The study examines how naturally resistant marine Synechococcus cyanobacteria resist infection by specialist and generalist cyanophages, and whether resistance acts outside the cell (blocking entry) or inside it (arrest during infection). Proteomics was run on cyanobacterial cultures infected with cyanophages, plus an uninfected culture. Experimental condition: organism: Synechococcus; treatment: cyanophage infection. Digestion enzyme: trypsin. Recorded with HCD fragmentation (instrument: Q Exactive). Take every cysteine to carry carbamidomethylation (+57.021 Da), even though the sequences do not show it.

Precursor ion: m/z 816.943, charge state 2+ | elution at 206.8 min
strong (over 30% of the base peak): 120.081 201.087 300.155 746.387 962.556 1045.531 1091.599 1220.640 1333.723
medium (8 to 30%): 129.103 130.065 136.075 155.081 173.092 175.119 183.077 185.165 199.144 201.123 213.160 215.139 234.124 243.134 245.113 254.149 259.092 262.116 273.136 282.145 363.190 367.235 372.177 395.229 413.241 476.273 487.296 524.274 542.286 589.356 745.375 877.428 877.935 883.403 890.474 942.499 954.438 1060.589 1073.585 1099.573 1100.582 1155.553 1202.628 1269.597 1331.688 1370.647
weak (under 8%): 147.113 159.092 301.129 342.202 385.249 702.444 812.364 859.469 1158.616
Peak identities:
147.113	y1+ +K
363.190	y3+ +TD
476.273	y4+ +L
589.356	y5+ +L
702.444	y6+ +I
962.556	y8+ +PY
1091.599	y9+ +E
1220.640	y10+ +E
1333.723	y11+ +L
201.087	b2+ +EA
300.155	b3+ +V
413.241	b4+ +L
542.286	b5+ +E
129.103	y1-H2O+
245.113	y2-NH3+
1073.585	y9-H2O+
1202.628	y10-H2O+
183.077	b2-H2O+
282.145	b3-H2O+
395.229	b4-H2O+
524.274	b5-H2O+
173.092	a2+
185.165	internal VL-CO
213.160	internal VL
215.139	internal LT
243.134	internal LE
259.092	internal EE
342.202	internal VLE
372.177	internal LEE
136.075	imm. Y
Best hit: EAVLEEPYILLTDK (secure)
Modifications: none
Formula: C75H121N15O25
Theoretical neutral mass: 1631.8658 Da
Backbone bonds with an ion: 10 of 13
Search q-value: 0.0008
Observed mass: 1631.871 Da
Residues the ladder does not order: E1-A2, P7-Y8, T12-D13